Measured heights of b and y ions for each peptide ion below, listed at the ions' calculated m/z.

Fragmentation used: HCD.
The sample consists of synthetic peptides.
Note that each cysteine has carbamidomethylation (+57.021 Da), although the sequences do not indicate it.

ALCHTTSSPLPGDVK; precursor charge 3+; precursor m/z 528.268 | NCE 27
147.113 2 y1
185.128 4 b2
246.181 15 y2
258.145 14 y5++
342.660 1 b6++
361.208 1 y3
363.213 26 y7++
386.176 1 b7++
406.729 5 y8++
418.230 2 y4
429.692 5 b8++
478.219 14 b9++
482.218 1 b4
515.282 100 y5
534.761 2 b10++
583.266 3 b5
619.822 1 y12++
628.366 7 y6
684.313 4 b6
699.838 10 y13++
725.419 31 y7
756.380 1 y14++
771.345 4 b7
812.451 3 y8
858.377 21 b8
899.483 3 y9
1000.531 1 y10
1068.514 5 b10
1101.579 1 y11

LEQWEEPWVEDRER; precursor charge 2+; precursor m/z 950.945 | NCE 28
175.119 49 y1
243.134 15 b2
371.193 44 b3
460.263 91 y3
543.770 74 y8++
557.272 21 b4
575.290 40 y4
608.291 43 y9++
672.813 8 y10++
686.314 22 b5
704.332 10 y5
765.852 25 y11++
815.357 40 b6
829.882 100 y12++
1086.533 56 y8
1197.557 14 b9
1215.575 11 y9
1326.600 15 b10
1726.771 18 b13

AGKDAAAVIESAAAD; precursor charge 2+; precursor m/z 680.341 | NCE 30
129.066 1 b2
134.045 17 y1
205.082 67 y2
257.161 4 b3
276.119 21 y3
342.687 9 b8++
347.156 8 y4
372.188 10 b4
399.229 30 b9++
434.188 13 y5
443.225 19 b5
463.751 38 b10++
507.267 33 b11++
514.262 37 b6
542.785 19 b12++
563.231 11 y6
578.304 12 b13++
585.299 48 b7
613.822 3 b14++
676.315 15 y7
684.367 100 b8
775.383 2 y8
797.452 41 b9
926.494 18 b10
1013.526 11 b11
1084.563 18 b12
1155.600 17 b13

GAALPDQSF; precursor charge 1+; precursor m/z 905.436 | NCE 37
129.066 33 b2
166.086 34 y1
200.103 100 b3
253.118 14 y2
313.187 2 b4
381.177 8 y3
496.204 3 y4
593.257 26 y5
706.341 3 y6

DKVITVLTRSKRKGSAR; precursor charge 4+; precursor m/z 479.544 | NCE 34
175.119 9 y1
244.129 9 b2
246.156 1 y2
333.188 1 y3
343.198 6 b3
390.210 1 y4
445.270 1 y8++
453.616 1 y12+++
456.282 1 b4
487.299 21 y13+++
518.305 2 y5
524.993 80 y14+++
557.329 1 b5
558.016 100 y15+++
730.444 4 y13++